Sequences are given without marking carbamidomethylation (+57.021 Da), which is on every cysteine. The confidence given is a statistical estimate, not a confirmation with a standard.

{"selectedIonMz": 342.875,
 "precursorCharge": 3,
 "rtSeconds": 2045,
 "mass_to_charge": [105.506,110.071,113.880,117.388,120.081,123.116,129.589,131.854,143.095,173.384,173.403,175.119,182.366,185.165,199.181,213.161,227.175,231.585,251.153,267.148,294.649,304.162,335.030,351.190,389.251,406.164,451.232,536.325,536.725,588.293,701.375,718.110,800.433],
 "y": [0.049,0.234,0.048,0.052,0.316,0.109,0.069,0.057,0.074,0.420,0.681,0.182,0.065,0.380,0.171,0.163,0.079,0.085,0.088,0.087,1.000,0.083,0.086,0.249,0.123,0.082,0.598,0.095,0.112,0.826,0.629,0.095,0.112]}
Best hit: LLVLHFER, 0.99
Modifications: none; Calculated mass: 1025.6022 Da; Intensity explained: 68%; Backbone bonds with an ion: 6 of 7; Protein match: Ubiquinone/menaquinone biosynthesis C-methyltransferase UbiE (ubiE2, A0A0D8FUA6); Position in protein: 242-249; Taxon: Ferrimicrobium acidiphilum; Order not fixed by the main ion series: none
Peak assignments:
- y1, 175.119
- y2, 304.162
- y3, 451.232
- y4, 588.293
- y4^2, 294.649
- y5, 701.375
- y5^2, 351.190
- y6, 800.433
- b2, 227.175
- a2, 199.181
- internal LV-28, 185.165
- internal LV, 213.161
- internal LH, 251.153
- imm H, 110.071
- imm F, 120.081

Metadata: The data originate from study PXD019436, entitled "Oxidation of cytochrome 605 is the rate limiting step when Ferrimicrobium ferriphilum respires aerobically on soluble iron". The sample comes from Ferrimicrobium acidiphilum DSM 19497. Sample conditions: run type: fraction series; strain: DSM 19497; material: cells; fraction: basic reverse phase fraction 03. Protein digestion was performed with trypsin. Precursors were fragmented using HCD; instrument: Orbitrap Fusion.